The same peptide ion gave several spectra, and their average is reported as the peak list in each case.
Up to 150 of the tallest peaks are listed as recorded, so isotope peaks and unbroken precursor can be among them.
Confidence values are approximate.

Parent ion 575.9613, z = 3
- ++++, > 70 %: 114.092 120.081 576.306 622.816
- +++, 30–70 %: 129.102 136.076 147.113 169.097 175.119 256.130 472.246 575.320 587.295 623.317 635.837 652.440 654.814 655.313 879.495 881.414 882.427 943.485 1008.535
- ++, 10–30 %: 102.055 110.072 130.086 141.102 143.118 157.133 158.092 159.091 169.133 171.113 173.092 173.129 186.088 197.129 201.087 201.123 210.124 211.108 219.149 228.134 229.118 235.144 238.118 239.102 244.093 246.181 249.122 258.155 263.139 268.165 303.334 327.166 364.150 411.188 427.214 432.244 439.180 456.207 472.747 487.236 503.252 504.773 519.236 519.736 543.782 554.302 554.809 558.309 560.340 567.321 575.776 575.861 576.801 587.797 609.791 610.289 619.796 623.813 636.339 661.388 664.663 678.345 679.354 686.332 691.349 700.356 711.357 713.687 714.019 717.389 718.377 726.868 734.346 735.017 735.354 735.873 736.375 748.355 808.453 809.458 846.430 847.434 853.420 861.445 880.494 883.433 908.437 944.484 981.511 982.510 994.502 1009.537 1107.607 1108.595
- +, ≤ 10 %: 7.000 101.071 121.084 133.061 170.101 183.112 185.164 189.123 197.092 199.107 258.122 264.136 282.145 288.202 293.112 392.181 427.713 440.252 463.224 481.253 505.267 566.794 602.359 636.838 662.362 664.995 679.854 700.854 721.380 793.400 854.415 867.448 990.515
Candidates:
1. [Acetyl]-VNAEYVEAFTKGEVK - secure
Modified residues: acetylation on the N-terminus
Elemental formula: C78H120N18O26
Calculated monoisotopic mass: 1724.8621 Da
Bond coverage: 12 of 14
Species: Escherichia coli
Order not fixed by the main ion series: V1-N2, G12-E13
Interpreted peaks:
147.113 → y1
246.181 → y2
432.244 → y4
560.340 → y5
661.388 → y6
808.453 → y7
879.495 → y8
440.252 → y8(2+)
1008.535 → y9
504.773 → y9(2+)
1107.607 → y10
554.302 → y10(2+)
635.837 → y11(2+)
700.356 → y12(2+)
735.873 → y13(2+)
256.130 → b2
327.166 → b3
456.207 → b4
129.102 → y1-H2O
130.086 → y1-NH3
990.515 → y9-H2O
691.349 → y12-H2O(2+)
726.868 → y13-H2O(2+)
238.118 → b2-H2O
239.102 → b2-NH3
439.180 → b4-NH3
114.092 → a1
228.134 → a2
364.150 → internal AEY
392.181 → internal EYV
463.224 → internal AEYV
102.055 → immonium E
120.081 → immonium F
136.076 → immonium Y
121.084 → immonium F iso1
505.267 → y9(2+) iso1
554.809 → y10(2+) iso1
636.339 → y11(2+) iso1
636.838 → y11(2+) iso2
700.854 → y12(2+) iso1
736.375 → y13(2+) iso1
809.458 → y7 iso1
880.494 → y8 iso1
1009.537 → y9 iso1
1108.595 → y10 iso1

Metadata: The sample comes from Escherichia coli. The data were collected using HCD fragmentation.